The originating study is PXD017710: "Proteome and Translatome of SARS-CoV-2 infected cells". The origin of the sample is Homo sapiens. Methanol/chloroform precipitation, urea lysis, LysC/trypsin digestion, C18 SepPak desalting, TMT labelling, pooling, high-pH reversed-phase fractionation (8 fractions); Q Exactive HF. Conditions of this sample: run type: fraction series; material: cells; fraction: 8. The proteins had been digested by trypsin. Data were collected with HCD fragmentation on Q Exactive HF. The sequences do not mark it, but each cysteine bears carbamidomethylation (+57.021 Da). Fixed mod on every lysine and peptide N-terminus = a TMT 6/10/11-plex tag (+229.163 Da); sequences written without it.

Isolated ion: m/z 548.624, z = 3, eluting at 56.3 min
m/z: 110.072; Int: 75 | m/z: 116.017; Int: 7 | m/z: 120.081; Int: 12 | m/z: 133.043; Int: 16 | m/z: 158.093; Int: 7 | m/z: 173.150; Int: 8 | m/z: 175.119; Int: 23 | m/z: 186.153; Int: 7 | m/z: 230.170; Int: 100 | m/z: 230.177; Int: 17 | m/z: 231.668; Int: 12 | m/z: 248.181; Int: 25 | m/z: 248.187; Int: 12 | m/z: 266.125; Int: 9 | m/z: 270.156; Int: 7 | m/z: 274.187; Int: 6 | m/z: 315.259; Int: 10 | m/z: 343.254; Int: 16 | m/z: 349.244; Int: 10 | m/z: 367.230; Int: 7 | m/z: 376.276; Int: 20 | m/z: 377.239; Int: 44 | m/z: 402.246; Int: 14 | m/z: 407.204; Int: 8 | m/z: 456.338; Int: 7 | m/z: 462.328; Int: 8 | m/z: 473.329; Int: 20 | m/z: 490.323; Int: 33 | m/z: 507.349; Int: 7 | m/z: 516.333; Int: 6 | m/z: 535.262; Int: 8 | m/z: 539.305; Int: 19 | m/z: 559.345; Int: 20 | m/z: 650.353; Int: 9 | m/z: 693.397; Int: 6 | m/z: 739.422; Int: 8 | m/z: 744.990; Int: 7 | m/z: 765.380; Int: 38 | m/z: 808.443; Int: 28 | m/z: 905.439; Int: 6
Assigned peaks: 110.072 immonium H; 120.081 immonium F; 133.043 immonium C(cam); 158.093 y1-NH3; 175.119 y1; 230.170 tag ion; 266.125 internal HQ; 270.156 y4++; 274.187 y2; 349.244 a1; 377.239 b1; 402.246 y3; 407.204 internal S[Dehydrated]SLH; 462.328 a2; 490.323 b2; 539.305 y4; 650.353 b3; 739.422 y6; 765.380 b4; 808.443 y7; 905.439 b6
Likeliest peptide: FICDAS[Dehydrated]SLHQVR [fairly confident, 85%]
Modified residues: dehydration on S6; Molecular formula: C69[13C]4H115N20[15N]O20S; Monoisotopic mass: 1642.8453 Da; Matched intensity: 69%; Cleavages seen: 10 of 11; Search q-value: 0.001; Protein match: Translational activator of cytochrome c oxidase 1 (TACO1, Q9BSH4); Organism: Homo sapiens